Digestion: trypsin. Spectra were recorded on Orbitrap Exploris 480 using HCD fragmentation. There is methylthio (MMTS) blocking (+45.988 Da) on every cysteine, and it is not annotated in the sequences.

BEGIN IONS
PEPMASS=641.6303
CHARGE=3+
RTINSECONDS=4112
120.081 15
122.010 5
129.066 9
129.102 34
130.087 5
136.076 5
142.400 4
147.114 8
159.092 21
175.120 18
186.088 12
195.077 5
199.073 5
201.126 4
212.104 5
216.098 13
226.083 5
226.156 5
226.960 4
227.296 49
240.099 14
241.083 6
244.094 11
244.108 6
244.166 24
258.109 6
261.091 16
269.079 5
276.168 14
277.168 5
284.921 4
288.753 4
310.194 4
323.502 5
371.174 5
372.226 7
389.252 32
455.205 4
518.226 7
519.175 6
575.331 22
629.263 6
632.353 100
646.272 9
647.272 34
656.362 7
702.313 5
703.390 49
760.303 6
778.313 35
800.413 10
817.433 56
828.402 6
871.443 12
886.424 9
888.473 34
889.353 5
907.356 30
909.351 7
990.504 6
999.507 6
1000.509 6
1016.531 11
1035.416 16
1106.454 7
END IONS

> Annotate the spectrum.
y1 +R 175.120, y2 +T 276.168, y3 +L 389.252, y4 +W 575.331, y5 +G 632.353, y6 +A 703.390, y7 +N 817.433, y8 +A 888.473, y9 +Q 1016.531, b4 518.226, b5 +E 647.272, b6 +M 778.313, b7 +E 907.356, b8 +Q 1035.416, b9 +A 1106.454, b11^2 +NA 646.272, y3-NH3 372.226, y7-NH3 800.413, y8-NH3 871.443, y9-NH3 999.507, b3-H2O 371.174, b5-H2O 629.263, b6-H2O 760.303, b7-H2O 889.353, internal AG 129.066, internal AN 186.088, internal EQ-H2O 240.099, internal GW 244.108, internal EQ 258.109, internal ME 261.091, internal MEEE 519.175, W immonium 159.092, y9-NH3 M+1 1000.509

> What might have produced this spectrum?
1) KMEEEMEQANAGWLTR: 0.99

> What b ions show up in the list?
b4, b5, b6, b7, b8, b9 and b11.